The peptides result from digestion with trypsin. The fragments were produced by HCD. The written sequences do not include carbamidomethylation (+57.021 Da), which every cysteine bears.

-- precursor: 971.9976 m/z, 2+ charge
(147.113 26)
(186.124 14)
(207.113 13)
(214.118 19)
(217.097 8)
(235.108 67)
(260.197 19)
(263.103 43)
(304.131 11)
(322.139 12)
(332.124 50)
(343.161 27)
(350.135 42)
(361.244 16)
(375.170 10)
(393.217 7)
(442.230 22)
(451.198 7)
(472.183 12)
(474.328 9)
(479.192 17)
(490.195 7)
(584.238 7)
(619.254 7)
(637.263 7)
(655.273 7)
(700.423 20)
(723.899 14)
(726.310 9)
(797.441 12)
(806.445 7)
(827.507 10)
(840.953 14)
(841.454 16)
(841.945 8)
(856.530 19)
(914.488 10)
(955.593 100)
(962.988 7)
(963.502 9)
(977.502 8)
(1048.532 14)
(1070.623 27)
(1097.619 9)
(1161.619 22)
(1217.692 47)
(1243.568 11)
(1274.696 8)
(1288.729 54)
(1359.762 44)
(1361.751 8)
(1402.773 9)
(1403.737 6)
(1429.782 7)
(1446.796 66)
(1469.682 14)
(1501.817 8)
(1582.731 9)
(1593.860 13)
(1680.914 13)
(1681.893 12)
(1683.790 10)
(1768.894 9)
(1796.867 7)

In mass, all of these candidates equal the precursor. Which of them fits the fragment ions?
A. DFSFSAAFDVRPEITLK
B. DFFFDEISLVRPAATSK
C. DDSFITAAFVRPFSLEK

The answer is DFSFSAAFDVRPEITLK, option A.

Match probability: 0.99
Interpreted peaks:
  147.113 y1
  235.108 a2
  260.197 y2
  263.103 b2
  322.139 a3
  332.124 b3-18
  350.135 b3
  361.244 y3
  474.328 y4
  479.192 b4-18
  584.238 b5
  637.263 b6-18
  655.273 b6
  700.423 y6
  723.899 y13(2+)
  726.310 b7
  797.441 y14(2+)
  840.953 y15(2+)
  841.454 y15(2+) iso1
  856.530 y7
  914.488 y16(2+)
  955.593 y8
  962.988 precursor-18(2+)
  1070.623 y9
  1217.692 y10
  1243.568 b11
  1288.729 y11
  1359.762 y12
  1429.782 y13-17
  1446.796 y13
  1469.682 b13
  1593.860 y14
  1680.914 y15
  1683.790 b15
  1768.894 a16
  1796.867 b16
Apparently also in the isolation window: NVEVVQIIAEENVLM[Oxidation]VK (2+), giving b2 214.118, b3 343.161, y3 393.217, b4 442.230, y8 977.502, y9 1048.532, y10 1161.619, y11 1274.696